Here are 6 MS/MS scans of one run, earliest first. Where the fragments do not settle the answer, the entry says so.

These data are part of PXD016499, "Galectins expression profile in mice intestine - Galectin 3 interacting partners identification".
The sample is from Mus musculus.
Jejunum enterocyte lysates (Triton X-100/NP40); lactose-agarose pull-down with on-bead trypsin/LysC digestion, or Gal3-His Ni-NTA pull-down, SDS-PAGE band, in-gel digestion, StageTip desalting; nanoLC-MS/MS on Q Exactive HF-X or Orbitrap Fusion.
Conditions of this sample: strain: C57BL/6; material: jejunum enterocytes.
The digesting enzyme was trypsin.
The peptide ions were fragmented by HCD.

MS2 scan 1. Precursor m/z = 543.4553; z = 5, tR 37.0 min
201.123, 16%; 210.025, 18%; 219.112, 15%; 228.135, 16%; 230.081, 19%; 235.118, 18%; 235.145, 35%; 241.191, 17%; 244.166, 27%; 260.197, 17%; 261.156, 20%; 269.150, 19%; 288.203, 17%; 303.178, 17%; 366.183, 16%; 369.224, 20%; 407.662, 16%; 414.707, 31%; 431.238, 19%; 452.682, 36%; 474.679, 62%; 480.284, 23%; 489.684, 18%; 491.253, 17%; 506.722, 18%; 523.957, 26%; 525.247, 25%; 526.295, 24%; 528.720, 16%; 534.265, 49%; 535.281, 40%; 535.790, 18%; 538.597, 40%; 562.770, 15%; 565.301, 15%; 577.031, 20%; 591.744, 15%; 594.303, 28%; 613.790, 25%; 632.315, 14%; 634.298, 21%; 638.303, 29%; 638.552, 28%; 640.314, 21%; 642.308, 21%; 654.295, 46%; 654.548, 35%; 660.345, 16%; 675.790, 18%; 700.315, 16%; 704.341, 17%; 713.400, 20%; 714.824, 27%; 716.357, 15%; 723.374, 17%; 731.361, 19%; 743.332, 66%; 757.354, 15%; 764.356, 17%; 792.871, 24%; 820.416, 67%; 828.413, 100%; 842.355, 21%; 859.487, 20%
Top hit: VYM[Oxidation]GHGGKPWVSDFNH[Carbamidomethyl]PHYQAGR (very low); alternatively VYM[Oxidation]GHGGKPWVSD[Carbamidomethyl]FNHPHYQAGR (very low); alternatively VYMGHGGKPW[Oxidation]VSDFNH[Carbamidomethyl]PHYQAGR (very low)
Same sequence; the site is what is uncertain.
Identified fragments (top candidate): 828.413: y7+ | 743.332: y12++ | 235.145: a2+ | 414.707: y7++ | 594.303: y5+ | 792.871: y13++ | 642.308: y10++ | 431.238: y4+ | 731.361: y6+ | 303.178: y3+ | 366.183: y6++

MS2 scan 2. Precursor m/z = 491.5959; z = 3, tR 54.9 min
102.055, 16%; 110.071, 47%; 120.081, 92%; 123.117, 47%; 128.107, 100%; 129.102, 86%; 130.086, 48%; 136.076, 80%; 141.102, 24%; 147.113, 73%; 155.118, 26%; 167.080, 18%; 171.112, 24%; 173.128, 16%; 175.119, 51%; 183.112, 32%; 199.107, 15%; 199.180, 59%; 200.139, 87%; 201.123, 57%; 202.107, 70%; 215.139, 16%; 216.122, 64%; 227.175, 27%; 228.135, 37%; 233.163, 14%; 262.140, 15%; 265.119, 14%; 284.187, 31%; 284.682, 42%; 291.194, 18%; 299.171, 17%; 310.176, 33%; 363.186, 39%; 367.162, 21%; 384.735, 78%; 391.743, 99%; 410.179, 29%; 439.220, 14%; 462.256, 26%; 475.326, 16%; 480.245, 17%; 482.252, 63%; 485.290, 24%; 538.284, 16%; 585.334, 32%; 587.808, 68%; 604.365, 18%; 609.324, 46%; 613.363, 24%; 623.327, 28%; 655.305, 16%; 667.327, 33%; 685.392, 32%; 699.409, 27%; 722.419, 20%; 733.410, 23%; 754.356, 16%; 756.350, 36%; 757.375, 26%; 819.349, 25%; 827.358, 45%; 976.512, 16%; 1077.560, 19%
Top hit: NLAPTWE[Carbamidomethyl]ELSKK (low)
Identified fragments: 200.139: a2+ | 129.102: y1-H2O+ | 147.113: y1+ | 587.808: y9++ | 130.086: y1-NH3+ | 228.135: b2+ | 623.327: y10++ | 1077.560: y8+ | 604.365: y5+ | 480.245: b5-NH3+ | 299.171: b3+ | 102.055: E immonium | 976.512: y7+ | 475.326: y4+

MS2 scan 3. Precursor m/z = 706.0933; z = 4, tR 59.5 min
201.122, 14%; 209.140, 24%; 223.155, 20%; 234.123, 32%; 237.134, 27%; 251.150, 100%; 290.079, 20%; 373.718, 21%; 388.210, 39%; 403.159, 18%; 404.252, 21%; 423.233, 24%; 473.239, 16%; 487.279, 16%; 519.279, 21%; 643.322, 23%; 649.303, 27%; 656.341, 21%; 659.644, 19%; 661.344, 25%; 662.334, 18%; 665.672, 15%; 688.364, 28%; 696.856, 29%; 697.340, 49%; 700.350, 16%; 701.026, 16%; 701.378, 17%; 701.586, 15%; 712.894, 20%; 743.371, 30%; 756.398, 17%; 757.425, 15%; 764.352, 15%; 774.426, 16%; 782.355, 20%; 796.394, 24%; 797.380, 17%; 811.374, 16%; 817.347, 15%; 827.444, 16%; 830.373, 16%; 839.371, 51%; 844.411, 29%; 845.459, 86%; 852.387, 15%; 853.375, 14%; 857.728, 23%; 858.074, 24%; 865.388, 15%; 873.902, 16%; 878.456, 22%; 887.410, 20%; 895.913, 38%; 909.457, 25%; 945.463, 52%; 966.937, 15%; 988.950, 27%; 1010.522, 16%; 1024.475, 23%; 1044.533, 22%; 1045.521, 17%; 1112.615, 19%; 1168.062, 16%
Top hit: LHHVSSLAWLDEHTLVTTSHDASVK with a calcium ion in place of two protons (+37.947 Da) (unlocalised) (high)
Identified fragments: 251.150: b2+ | 845.459: b8+ | 945.463: y9+ | 839.371: y15++ | 388.210: b3+ | 895.913: y16++ | 743.371: y7+ | 844.411: y8+ | 988.950: y17++ | 237.134: HV internal | 661.344: b6+ | 423.233: b8++ | 209.140: HV-CO internal | 643.322: b6-H2O+ | 857.728: y23+++ | 1024.475: y18++ | 1044.533: y10+ | 404.252: y4+ | 656.341: y6+ | 519.279: y5+ | 887.410: y16-NH3++ | 223.155: a2+ | 782.355: b13++ | 659.644: y17+++ | 830.373: b22+++ | 473.239: y9++ | 774.426: b7+ | 827.444: b8-H2O+ | 487.279: b4+ | 1168.062: y21++ | 701.586: precursor-H2O++++ | 201.122: SL internal

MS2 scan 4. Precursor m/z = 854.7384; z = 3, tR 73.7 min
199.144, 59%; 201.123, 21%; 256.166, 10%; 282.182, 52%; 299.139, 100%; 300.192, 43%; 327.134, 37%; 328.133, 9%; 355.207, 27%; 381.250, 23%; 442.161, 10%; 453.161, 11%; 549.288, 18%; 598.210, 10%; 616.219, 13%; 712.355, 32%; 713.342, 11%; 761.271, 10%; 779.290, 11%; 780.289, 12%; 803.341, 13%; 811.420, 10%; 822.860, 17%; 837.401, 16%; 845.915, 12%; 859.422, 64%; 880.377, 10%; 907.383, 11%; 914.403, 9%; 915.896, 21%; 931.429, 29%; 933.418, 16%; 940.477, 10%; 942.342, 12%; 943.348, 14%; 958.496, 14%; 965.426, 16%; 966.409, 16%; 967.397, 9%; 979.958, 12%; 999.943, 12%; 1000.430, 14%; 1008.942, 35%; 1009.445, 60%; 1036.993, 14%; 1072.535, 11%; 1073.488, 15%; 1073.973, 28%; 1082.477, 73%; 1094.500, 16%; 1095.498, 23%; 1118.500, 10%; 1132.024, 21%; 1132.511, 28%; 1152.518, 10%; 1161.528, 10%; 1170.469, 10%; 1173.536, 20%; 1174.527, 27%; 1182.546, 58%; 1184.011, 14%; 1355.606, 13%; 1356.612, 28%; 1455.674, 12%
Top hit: VVTVFSVADGYSENNVFYGHHAK, carrying a sodium ion in place of a proton (+21.982 Da) at an undetermined site (high)
Identified fragments: 1082.477: y19++ | 859.422: y7+ | 1009.445: y18++ 13C | 199.144: b2+ | 1182.546: y21++ | 282.182: b3-H2O+ | 300.192: b3+ | 1008.942: y18++ | 712.355: y6+ | 1073.973: y19-NH3++ | 355.207: y3+ | 1095.498: b20-H2O++ | 381.250: b4-H2O+ | 1132.024: y20++ | 201.123: y2-NH3+ | 915.896: y16++ | 1173.536: y21-H2O++ | 549.288: y5+ | 822.860: y14++ | 965.426: y17++ | 1073.488: y19-H2O++ | 958.496: y8+ | 1000.430: y18-NH3++ | 999.943: y18-H2O++ | 907.383: y16-NH3++ | 1072.535: y9+ | 880.377: y15++

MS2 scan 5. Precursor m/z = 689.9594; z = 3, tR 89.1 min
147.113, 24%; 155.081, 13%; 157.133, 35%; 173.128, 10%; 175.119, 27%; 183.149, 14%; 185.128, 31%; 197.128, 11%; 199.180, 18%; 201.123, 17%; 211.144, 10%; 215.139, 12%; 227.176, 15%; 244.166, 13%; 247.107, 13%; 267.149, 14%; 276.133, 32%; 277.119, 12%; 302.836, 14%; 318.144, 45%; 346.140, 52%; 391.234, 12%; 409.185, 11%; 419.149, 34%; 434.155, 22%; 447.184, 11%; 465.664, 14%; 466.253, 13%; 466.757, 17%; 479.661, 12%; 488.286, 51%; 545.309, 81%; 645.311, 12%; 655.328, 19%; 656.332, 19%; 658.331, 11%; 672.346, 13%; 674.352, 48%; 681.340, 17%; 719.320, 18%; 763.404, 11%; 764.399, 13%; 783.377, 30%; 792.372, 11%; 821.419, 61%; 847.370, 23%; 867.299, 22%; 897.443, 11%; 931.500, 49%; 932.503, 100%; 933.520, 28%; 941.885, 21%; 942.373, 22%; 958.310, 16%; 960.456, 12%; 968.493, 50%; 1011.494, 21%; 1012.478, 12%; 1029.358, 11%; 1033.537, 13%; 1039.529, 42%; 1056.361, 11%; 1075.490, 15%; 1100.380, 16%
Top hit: LATGSDDNC[Carbamidomethyl]AAFFEGPPFK and an aluminium ion in place of three protons (+23.958 Da), position not fixed by the fragments (high)
Identified fragments: 545.309: y5+ | 821.419: y7+ | 488.286: y4+ | 968.493: y8+ | 674.352: y6+ | 1039.529: y9+ | 157.133: a2+ | 185.128: b2+ | 147.113: y1+ | 942.373: y17++ | 958.310: b9+ | 1100.380: b11+ | 391.234: y3+ | 1029.358: b10+

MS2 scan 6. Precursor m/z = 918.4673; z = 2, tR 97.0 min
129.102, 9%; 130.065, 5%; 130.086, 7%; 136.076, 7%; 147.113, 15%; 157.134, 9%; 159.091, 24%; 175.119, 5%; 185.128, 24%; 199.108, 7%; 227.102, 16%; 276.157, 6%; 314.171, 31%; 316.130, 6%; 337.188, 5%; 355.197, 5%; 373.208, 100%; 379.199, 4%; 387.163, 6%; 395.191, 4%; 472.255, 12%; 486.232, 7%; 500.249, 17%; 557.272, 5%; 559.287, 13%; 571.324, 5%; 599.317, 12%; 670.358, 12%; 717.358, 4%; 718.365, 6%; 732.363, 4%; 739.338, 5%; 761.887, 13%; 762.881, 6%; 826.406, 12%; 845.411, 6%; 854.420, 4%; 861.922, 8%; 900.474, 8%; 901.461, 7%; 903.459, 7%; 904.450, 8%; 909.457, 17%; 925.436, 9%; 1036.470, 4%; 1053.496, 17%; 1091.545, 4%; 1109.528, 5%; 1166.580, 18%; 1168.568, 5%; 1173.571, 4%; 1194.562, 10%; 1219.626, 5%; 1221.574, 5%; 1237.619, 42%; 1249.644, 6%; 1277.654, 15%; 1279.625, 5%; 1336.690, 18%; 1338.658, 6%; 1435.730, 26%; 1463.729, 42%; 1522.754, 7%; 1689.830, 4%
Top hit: not identified